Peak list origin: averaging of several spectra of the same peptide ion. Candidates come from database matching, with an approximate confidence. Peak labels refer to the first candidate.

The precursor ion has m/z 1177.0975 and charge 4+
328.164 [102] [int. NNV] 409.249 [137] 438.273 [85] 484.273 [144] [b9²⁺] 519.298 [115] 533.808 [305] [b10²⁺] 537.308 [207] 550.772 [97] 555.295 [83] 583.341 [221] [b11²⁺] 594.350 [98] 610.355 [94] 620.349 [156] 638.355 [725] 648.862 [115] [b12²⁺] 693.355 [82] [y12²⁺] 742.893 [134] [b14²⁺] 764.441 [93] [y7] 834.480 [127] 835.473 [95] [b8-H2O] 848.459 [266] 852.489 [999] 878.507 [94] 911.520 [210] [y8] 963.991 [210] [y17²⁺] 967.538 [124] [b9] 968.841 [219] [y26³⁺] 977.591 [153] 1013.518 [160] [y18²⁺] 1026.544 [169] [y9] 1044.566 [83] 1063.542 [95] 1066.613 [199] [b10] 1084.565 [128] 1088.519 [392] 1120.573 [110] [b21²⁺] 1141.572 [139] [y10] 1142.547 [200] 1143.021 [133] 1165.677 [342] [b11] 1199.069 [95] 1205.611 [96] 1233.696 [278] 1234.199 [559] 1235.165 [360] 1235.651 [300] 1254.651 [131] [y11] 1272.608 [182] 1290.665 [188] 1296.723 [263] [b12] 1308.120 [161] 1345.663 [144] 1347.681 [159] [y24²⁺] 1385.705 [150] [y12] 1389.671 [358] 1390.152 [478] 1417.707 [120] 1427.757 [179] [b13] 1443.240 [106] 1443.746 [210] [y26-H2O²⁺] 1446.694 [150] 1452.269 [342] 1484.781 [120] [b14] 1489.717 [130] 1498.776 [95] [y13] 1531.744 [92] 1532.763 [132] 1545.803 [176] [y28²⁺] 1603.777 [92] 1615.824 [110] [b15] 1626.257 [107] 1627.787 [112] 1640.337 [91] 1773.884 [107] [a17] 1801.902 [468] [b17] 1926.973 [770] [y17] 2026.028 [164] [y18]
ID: VTGQRPITNVVMMGMGEPLLN(deam)LNNVVPAMEIMLDDFGFGLSKR
Conf.: 50%
Competing matches: VTGQRPITNVVMMGMGEPLLNLNN(deam)VVPAMEIMLDDFGFGLSKR (30%); VTGQRPITNVVMMGMGEPLLNLN(deam)NVVPAMEIMLDDFGFGLSKR (10%)
Taxon: Escherichia coli

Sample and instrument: The analysed material came from Escherichia coli. Fragmentation mode: HCD.